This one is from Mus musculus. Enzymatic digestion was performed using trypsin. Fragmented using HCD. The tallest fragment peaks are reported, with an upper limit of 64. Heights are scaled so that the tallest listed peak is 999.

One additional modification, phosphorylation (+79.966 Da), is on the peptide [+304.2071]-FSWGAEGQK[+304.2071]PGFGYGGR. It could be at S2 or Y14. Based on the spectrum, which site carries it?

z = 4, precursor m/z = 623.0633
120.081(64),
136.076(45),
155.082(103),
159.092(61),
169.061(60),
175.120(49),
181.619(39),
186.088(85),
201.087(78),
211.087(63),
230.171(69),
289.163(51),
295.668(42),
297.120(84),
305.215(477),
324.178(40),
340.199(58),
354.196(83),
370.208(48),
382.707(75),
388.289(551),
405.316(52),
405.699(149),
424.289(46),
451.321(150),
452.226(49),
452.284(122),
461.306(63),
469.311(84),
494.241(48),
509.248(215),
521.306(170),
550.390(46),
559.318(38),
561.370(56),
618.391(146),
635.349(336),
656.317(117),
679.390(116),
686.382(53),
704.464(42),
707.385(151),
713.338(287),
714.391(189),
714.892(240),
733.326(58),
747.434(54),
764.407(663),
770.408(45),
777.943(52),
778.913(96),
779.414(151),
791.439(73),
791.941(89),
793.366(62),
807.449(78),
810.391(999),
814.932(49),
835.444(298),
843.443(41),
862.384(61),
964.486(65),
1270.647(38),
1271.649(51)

What is seen for y5 at 509.248, y7 at 713.338 and y11^2+ at 714.391 fits S2 and does not fit Y14. The modification is on S2: [+304.2071]-FS[+79.9663]WGAEGQK[+304.2071]PGFGYGGR.

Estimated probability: 99%
Fragment annotation:
- y1 +R, 175.120
- y3 +GG, 289.163
- y4 +Y, 452.226
- y5 +G, 509.248
- y6 +F, 656.317
- y7 +G, 713.338
- y8 +P, 810.391
- y8^2+, 405.699
- y11^2+ +GQK[+304.2071], 714.391
- y12^2+ +E, 778.913
- b1 +[+304.2071]-F, 452.284
- b4 +S[+79.9663]WG, 862.384
- y8-NH3, 793.366
- b2-H3PO4, 521.306
- b3-H3PO4, 707.385
- b4-H3PO4, 764.407
- b5-H3PO4, 835.444
- b6-H3PO4, 964.486
- b9-H3PO4^2+, 791.439
- a1, 424.289
- internal PG, 155.082
- internal GQ, 186.088
- internal AE, 201.087
- internal QK[+304.2071], 561.370
- internal GQK[+304.2071], 618.391
- internal EGQK[+304.2071], 747.434
- F immonium, 120.081
- Y immonium, 136.076
- W immonium, 159.092
- intact tag, 305.215
- y11^2+ M+1, 714.892
- y12^2+ M+1, 779.414
- b9-H3PO4^2+ M+1, 791.941